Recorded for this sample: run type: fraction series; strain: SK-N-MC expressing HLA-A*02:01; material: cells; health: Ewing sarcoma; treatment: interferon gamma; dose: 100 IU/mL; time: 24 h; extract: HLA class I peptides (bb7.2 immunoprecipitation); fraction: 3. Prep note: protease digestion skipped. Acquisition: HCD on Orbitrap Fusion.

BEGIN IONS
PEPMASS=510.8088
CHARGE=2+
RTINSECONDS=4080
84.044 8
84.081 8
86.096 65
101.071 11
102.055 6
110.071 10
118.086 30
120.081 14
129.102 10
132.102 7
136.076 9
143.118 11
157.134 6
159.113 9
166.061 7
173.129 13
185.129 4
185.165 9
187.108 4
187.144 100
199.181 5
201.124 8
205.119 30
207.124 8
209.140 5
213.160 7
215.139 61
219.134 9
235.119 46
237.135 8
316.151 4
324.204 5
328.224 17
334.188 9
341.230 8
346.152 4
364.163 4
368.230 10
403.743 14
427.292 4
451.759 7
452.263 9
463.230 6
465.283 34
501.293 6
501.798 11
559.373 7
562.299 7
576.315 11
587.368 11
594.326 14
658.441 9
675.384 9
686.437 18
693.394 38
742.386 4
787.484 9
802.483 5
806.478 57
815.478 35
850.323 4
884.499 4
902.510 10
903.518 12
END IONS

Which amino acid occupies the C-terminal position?
Residue: leucine or isoleucine (L/I).

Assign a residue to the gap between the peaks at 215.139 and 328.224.
It works out to 113.085, which fits leucine or isoleucine (L/I) (residue mass 113.084).

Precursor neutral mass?
Mass (neutral) 1019.603 Da, computed as (m/z − 1.00728) × 2.

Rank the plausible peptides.
TLIVEPHVI
Certainty: highly likely

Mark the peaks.
- y1, 132.102
- y3, 368.230
- y4, 465.283
- y5, 594.326
- y6, 693.394
- y7, 806.478
- y7(2+), 403.743
- b2, 215.139
- b3, 328.224
- b4, 427.292
- y2-H2O, 213.160
- y5-H2O, 576.315
- y6-H2O, 675.384
- a2, 187.144
- PH-CO internal, 207.124
- HV-CO internal, 209.140
- PH internal, 235.119
- HV internal, 237.135
- PHV internal, 334.188
- EPH-H2O internal, 346.152
- EPH internal, 364.163
- VEPH internal, 463.230
- immonium E-H2O, 84.044
- immonium L/I, 86.096
- immonium E, 102.055
- immonium H, 110.071
Another precursor seems to contribute: ALRVFVESV/2 at m/z 510.30, with y1 118.086, b2 185.129, y2 205.119, b3 341.230, b5 587.368, b6 686.437, b7 815.478, b8 902.510